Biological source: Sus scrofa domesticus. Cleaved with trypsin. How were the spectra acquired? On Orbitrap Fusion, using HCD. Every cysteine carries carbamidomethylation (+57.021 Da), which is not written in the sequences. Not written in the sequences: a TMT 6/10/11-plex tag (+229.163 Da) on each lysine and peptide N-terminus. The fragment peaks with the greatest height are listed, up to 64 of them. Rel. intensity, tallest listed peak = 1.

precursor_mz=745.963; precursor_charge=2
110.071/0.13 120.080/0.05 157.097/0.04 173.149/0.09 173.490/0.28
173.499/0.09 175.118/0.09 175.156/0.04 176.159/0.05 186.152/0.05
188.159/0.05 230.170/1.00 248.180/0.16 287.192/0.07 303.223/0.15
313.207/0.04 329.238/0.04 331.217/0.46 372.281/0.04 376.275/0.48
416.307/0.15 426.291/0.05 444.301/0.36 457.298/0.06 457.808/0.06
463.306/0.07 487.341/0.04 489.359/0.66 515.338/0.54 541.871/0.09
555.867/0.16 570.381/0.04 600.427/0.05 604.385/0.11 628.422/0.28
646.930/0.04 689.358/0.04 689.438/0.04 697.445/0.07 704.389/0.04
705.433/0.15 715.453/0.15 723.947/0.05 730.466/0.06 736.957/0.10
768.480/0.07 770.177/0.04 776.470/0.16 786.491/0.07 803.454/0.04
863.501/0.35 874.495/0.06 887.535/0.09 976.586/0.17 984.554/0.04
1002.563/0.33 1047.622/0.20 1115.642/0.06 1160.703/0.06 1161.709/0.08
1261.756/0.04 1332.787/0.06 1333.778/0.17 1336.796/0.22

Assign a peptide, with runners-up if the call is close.
TIALSATDLK
Reliability: 0.99
Other possibilities: none in contention

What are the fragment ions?
intact tag at 230.170 | a1 at 303.223 | b1 at 331.217 | y1 at 376.275 | a2 at 416.307 | b2-H2O at 426.291 | b2 at 444.301 | a3 at 487.341 | y2 at 489.359 | b3 at 515.338 | a4 at 600.427 | y3 at 604.385 | b4 at 628.422 | b5-H2O at 697.445 | y4 at 705.433 | b5 at 715.453 | parent-H2O++ at 736.957 | b6-H2O at 768.480 | y5 at 776.470 | b6 at 786.491 | y6 at 863.501 | b7 at 887.535 | y7 at 976.586 | b8-H2O at 984.554 | b8 at 1002.563 | y8 at 1047.622 | b9 at 1115.642 | y9 at 1160.703 | y9 isotope at 1161.709

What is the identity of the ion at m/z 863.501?
The peak at m/z 863.501 belongs to y6, i.e. the last 6 residues (SATDLK), charge 1+.

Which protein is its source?
Myomesin-1 (MYOM1, A0A480KXA1), residues 1426 to 1435 (other genes whose proteins hold it: 4).

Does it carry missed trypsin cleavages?
It has none.